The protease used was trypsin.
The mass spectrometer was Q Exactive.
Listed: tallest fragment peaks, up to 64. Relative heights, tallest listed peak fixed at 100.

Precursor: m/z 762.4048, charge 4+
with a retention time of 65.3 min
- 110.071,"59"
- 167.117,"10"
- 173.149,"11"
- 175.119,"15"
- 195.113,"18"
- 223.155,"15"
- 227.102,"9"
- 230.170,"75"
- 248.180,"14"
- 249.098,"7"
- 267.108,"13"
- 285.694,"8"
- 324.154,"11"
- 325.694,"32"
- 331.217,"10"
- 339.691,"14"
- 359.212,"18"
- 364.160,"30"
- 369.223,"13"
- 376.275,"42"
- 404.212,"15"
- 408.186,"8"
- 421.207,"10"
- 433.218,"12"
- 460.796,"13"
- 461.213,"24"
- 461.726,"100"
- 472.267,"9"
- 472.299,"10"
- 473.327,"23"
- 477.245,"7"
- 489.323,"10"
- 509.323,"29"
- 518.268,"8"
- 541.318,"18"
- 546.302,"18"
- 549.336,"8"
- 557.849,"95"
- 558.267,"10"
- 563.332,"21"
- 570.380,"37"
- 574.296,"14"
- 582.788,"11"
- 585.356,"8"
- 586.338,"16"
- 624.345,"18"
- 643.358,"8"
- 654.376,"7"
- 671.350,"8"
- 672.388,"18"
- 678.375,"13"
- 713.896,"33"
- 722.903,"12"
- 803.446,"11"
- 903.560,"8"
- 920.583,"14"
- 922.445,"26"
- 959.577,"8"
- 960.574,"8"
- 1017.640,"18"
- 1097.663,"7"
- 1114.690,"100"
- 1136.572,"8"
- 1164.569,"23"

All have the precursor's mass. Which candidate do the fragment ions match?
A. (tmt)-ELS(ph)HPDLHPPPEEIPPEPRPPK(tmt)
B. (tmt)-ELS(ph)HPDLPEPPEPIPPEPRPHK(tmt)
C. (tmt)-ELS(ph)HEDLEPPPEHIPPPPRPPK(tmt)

C, namely (tmt)-ELS(ph)HEDLEPPPEHIPPPPRPPK(tmt). b and y ions matched to peaks: 7 for A, 4 for B and 13 for C.

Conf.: highly likely, 90%
Peaks accounted for: 110.07 = imm(H), 167.12 = int(PP-CO), 195.11 = int(PP), 227.10 = int(EP), 230.17 = whole tag, 249.10 = int(HE-H2O), 267.11 = int(HE), 285.69 = y3 2+, 324.15 = int(EPP), 331.22 = a1, 339.69 = b4-H3PO4 2+, 359.21 = b1, 364.16 = int(PEH), 376.28 = y1, 404.21 = b5-H3PO4 2+, 421.21 = int(EPPP), 460.80 = y6 2+, 461.21 = int(PPEH), 461.73 = b6-H3PO4 2+, 472.30 = b2, 473.33 = y2, 477.25 = int(PEHI), 509.32 = y7 2+, 518.27 = b7-H3PO4 2+, 541.32 = b3-H3PO4, 549.34 = y8-NH3 2+, 557.85 = y8 2+, 558.27 = int(PPPEH), 563.33 = y13 3+, 570.38 = y3, 574.30 = int(PPEHI), 582.79 = b8-H3PO4 2+, 671.35 = int(PPPEHI), 678.38 = b4-H3PO4, 903.56 = y6-NH3, 920.58 = y6, 922.45 = b6-H3PO4, 1017.64 = y7, 1097.66 = y8-NH3, 1114.69 = y8, 1164.57 = b8-H3PO4